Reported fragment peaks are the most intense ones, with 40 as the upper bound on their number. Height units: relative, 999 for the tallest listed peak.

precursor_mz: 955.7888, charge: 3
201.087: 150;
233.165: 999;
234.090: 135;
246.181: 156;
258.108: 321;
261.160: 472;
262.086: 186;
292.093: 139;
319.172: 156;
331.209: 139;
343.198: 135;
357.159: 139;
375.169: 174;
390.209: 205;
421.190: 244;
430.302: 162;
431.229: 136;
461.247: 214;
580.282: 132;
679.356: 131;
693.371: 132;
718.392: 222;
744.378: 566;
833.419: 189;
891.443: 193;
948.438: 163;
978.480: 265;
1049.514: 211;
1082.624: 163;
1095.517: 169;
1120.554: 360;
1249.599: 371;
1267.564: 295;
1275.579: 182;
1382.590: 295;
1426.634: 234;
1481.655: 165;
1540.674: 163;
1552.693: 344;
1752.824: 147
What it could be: {"LFC(+57.02)TLGGNIHTVAVDGDFDDC(+57.02)QALVK": "almost certain, 99%"}
Mods: carbamidomethylation on C3 and carbamidomethylation on C21
Chemical formula: C124H193N33O41S2
Theoretical neutral mass: 2864.3473 Da
Precursor error: -1.0 ppm
Matched intensity: 50%
From protein: Threonine synthase (thrC, B6EKY6)
Explained peaks: a2 at 233.17, internal C(+57.02)T-CO at 234.09, y2 at 246.18, b2 at 261.16, internal C(+57.02)T at 262.09, internal C(+57.02)TL-H2O at 357.16, internal C(+57.02)TL at 375.17, b3 at 421.19, y4 at 430.30, y6 at 718.39, y7 at 833.42, y8 at 948.44, y9 at 1095.52, y11 at 1267.56, y12 at 1382.59, y13 at 1481.66, y14 at 1552.69, y16 at 1752.82

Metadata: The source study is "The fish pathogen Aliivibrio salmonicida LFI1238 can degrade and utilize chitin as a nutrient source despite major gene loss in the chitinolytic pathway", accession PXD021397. The specimen is from Aliivibrio salmonicida LFI1238. The sample: strain: LFI1238; medium: minimal medium with 1% beta-chitin as sole carbon source; time: mid-exponential phase. Proteins were proteolysed with trypsin. Instrument and fragmentation method: Q Exactive, HCD.